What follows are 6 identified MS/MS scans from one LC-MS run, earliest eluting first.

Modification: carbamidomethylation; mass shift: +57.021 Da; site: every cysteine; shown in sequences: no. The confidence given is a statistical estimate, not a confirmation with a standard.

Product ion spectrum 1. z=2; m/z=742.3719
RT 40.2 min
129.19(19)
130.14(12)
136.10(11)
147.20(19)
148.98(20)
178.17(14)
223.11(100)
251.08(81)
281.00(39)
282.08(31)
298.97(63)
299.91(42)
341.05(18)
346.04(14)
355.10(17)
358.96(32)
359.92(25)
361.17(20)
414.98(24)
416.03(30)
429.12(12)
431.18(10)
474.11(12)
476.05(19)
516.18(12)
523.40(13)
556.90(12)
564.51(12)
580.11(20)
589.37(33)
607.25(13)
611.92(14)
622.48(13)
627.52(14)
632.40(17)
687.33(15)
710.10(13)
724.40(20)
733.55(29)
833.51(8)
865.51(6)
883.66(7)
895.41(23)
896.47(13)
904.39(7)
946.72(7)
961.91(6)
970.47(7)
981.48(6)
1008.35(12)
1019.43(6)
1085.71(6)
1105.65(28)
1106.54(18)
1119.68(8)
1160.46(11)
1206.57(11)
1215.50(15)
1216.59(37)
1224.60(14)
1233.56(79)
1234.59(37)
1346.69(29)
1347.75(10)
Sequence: HIQSNAEDISELK, 0.99
Precursor error: -1.5 ppm; Bond coverage: 9 of 12
Fragment matches: 147.20 is y1 | 476.05 is y4 | 589.37 is y5 | 833.51 is y7 | 904.39 is y8 | 1105.65 is y10 | 1233.56 is y11 | 1346.69 is y12 | 251.08 is b2 | 580.11 is b5 | 895.41 is b8 | 1008.35 is b9 | 1224.60 is b11 | 129.19 is y1-H2O | 687.33 is y6-NH3 | 1215.50 is y11-H2O | 1216.59 is y11-NH3 | 361.17 is b3-H2O | 1206.57 is b11-H2O | 223.11 is a2 | 733.55 is precursor-H2O++ | 896.47 is b8 isotope | 1106.54 is y10 isotope | 1234.59 is y11 isotope | 1347.75 is y12 isotope

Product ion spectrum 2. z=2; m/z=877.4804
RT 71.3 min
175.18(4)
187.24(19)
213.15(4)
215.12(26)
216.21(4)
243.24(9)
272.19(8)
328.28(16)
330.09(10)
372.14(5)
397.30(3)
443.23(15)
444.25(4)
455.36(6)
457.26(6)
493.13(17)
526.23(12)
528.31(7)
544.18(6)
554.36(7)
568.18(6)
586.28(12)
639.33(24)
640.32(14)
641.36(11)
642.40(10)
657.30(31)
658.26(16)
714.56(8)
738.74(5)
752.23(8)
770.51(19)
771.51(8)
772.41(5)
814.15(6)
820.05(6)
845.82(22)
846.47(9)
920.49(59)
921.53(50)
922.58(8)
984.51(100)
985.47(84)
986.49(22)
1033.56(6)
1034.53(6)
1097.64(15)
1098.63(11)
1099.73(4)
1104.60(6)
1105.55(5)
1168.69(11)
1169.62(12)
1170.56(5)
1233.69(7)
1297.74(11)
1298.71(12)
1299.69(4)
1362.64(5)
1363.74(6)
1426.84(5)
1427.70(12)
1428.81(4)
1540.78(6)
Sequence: TIIEEAIPM(ox)VSGPKPR, 0.99
Precursor error: +1.0 ppm; Bond coverage: 10 of 15
Fragment matches: 175.18 is y1 | 272.19 is y2 | 554.36 is y5 | 641.36 is y6 | 984.51 is y9 | 493.13 is y9++ | 1097.64 is y10 | 1168.69 is y11 | 1297.74 is y12 | 1426.84 is y13 | 215.12 is b2 | 328.28 is b3 | 457.26 is b4 | 586.28 is b5 | 657.30 is b6 | 568.18 is b5-H2O | 639.33 is b6-H2O | 187.24 is a2 | 770.51 is b7 or y14++ | 658.26 is b6 isotope | 1098.63 is y10 isotope

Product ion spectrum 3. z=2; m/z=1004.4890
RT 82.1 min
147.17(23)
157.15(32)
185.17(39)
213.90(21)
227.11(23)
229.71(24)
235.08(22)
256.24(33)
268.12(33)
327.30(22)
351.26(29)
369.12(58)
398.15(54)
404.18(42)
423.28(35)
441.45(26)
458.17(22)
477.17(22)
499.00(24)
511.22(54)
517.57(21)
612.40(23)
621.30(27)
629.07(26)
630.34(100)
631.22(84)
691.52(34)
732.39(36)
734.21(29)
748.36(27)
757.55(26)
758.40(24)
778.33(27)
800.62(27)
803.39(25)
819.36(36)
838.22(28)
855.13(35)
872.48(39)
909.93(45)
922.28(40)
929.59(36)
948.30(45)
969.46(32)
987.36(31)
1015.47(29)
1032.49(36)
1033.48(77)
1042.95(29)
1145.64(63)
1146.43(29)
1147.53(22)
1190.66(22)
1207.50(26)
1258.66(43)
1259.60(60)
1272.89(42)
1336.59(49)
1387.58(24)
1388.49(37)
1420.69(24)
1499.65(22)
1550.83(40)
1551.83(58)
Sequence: ALTTAYELLCNQPEQEK, 0.99
Precursor error: +0.8 ppm; Bond coverage: 11 of 16
Fragment matches: 147.17 is y1 | 404.18 is y3 | 630.34 is y5 | 758.40 is y6 | 872.48 is y7 | 1032.49 is y8 | 1145.64 is y9 | 1258.66 is y10 | 1387.58 is y11 | 1550.83 is y12 | 185.17 is b2 | 458.17 is b5 | 621.30 is b6 | 612.40 is y5-H2O | 1015.47 is y8-NH3 | 268.12 is b3-H2O | 732.39 is b7-H2O | 157.15 is a2

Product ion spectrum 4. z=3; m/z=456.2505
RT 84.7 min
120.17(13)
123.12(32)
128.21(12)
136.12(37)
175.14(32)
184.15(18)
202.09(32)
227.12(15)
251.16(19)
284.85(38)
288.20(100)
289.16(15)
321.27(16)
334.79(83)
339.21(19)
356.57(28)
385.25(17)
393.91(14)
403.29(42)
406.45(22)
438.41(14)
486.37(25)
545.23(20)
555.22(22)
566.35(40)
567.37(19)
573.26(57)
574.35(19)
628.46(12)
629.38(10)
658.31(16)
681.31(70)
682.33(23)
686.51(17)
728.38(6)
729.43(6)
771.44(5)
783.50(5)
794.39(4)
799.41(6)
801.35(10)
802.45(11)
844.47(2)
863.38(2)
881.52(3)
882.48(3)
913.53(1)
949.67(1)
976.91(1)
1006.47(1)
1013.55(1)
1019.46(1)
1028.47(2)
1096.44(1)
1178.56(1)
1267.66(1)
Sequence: KPIFSLDYDLR, 0.99
Precursor error: +0.3 ppm; Bond coverage: 8 of 10
Fragment matches: 175.14 is y1 | 288.20 is y2 | 403.29 is y3 | 202.09 is y3++ | 566.35 is y4 | 681.31 is y5 | 794.39 is y6 | 881.52 is y7 | 1028.47 is y8 | 339.21 is b3 | 486.37 is b4 | 573.26 is b5 | 686.51 is b6 | 801.35 is b7 | 385.25 is y3-H2O | 863.38 is y7-H2O | 321.27 is b3-H2O | 334.79 is b6-H2O++ | 783.50 is b7-H2O | 120.17 is Imm-F | 136.12 is Imm-Y | 567.37 is y4 isotope | 574.35 is b5 isotope | 682.33 is y5 isotope

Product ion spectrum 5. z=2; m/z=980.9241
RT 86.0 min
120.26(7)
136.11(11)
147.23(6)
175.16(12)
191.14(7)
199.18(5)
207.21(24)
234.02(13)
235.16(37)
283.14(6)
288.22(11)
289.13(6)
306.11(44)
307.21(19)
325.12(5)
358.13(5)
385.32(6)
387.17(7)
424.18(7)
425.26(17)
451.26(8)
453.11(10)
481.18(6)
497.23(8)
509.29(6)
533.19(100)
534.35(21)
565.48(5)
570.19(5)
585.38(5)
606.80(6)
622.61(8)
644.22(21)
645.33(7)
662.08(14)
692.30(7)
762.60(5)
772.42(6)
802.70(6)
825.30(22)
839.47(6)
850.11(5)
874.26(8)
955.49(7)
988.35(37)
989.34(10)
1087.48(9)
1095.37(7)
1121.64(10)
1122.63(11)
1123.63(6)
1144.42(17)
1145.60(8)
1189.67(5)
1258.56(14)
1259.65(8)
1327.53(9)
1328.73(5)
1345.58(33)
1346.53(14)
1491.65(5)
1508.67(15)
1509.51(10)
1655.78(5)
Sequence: SFAFYSNGVYYEPECK, 0.99
Precursor error: -0.6 ppm; Bond coverage: 12 of 15
Fragment matches: 147.23 is y1 | 533.19 is y4 | 662.08 is y5 | 825.30 is y6 | 988.35 is y7 | 1087.48 is y8 | 1144.42 is y9 | 1258.56 is y10 | 1345.58 is y11 | 1508.67 is y12 | 1655.78 is y13 | 235.16 is b2 | 306.11 is b3 | 453.11 is b4 | 874.26 is b8 | 644.22 is y5-H2O | 1327.53 is y11-H2O | 1491.65 is y12-NH3 | 288.22 is b3-H2O | 955.49 is b9-H2O | 207.21 is a2 | 425.26 is a4 | 120.26 is Imm-F | 136.11 is Imm-Y | 534.35 is y4 isotope | 989.34 is y7 isotope | 1145.60 is y9 isotope | 1259.65 is y10 isotope | 1328.73 is y11-H2O isotope | 1346.53 is y11 isotope | 1509.51 is y12 isotope

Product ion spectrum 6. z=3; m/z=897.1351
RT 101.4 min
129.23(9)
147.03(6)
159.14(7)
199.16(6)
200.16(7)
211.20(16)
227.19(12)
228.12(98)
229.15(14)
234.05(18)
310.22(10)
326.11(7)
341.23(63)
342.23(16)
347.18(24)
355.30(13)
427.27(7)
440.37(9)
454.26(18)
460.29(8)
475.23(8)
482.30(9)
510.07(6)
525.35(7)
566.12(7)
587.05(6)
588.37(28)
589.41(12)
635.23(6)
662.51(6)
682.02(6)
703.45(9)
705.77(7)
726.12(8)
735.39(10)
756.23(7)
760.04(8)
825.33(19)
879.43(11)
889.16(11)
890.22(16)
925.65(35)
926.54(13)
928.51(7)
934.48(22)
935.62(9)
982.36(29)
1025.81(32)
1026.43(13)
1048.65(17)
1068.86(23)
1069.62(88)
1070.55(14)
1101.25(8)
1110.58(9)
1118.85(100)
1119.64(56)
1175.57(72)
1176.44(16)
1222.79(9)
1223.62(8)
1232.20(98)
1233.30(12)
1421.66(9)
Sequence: VQLIVSSIAENDNMKICADGALLSK, 0.99
Precursor error: +0.3 ppm; Bond coverage: 18 of 24
Fragment matches: 147.03 is y1 | 234.05 is y2 | 347.18 is y3 | 460.29 is y4 | 588.37 is y6 | 703.45 is y7 | 934.48 is y9 | 1175.57 is y11 | 825.33 is y15++ | 890.22 is y16++ | 925.65 is y17++ | 982.36 is y18++ | 1025.81 is y19++ | 1068.86 is y20++ | 1118.85 is y21++ | 228.12 is b2 | 341.23 is b3 | 454.26 is b4 | 635.23 is b12++ | 1222.79 is y23-H2O++ | 200.16 is a2 | 525.35 is a5 | 589.41 is y6 isotope | 935.62 is y9 isotope | 1176.44 is y11 isotope

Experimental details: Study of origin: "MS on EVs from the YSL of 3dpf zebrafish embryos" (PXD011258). Sample source (organism): Danio rerio. The sample: material: extracellular vesicles. Proteins were proteolysed with trypsin. Recorded with HCD fragmentation (instrument: LTQ Orbitrap). The fragment scans are low resolution (about ±0.5 m/z).